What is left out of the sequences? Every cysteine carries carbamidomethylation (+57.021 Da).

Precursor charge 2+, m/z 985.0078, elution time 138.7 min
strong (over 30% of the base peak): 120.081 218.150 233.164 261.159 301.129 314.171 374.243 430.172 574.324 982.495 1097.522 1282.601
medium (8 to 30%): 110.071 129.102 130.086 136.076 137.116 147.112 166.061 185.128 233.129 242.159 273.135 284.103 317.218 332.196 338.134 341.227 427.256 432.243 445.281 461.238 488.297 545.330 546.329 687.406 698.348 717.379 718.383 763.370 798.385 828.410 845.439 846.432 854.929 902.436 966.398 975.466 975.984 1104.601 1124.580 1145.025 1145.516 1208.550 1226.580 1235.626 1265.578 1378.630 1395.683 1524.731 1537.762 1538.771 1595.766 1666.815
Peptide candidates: {"FIIAEIGQN(deam)HQGDLDVAK": 0.99}
Modifications: deamidation on N9; Formula: C87H137N23O29; Monoisotopic mass: 1967.9953 Da; From protein: N-acetylneuraminate-9-phosphate synthase (NANS, Q9NR45); Protein positions: 20-37; Measured neutral mass: 1968.001 Da
Fragment assignments: imm. H (110.071), imm. F (120.081), y(1)-H2O (129.102), y(1)-NH3 (130.086), y(1) (147.112), int IA (185.128), y(2) (218.150), a(2) (233.164), b(2) (261.159), int IAE (314.171), y(3) (317.218), b(3) (374.243), int IIAE (427.256), y(4) (432.243), b(4) (445.281), y(5) (545.330), a(5) (546.329), b(5) (574.324), b(6) (687.406), y(13)++ (698.348), y(7) (717.379), y(15)++ (798.385), y(8)-NH3 (828.410), y(8) (845.439), y(16)++ (854.929), y(9) (982.495), y(10) (1097.522), b(10) (1124.580), y(11)-NH3 (1208.550), y(12)-NH3 (1265.578), y(12) (1282.601), y(13) (1395.683), y(14) (1524.731), b(14) (1537.762), b(14) isotope (1538.771), y(15) (1595.766)

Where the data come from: Species of origin: Homo sapiens. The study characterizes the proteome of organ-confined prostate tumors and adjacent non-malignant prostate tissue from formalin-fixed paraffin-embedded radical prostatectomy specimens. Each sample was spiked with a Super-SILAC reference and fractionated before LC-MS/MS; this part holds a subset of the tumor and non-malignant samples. The sample: material: prostate tissue (FFPE radical prostatectomy); extract: whole cell protein extract, SAX fractionated; method: Super-SILAC spike-in reference, Q Exactive. Precursors were fragmented using HCD.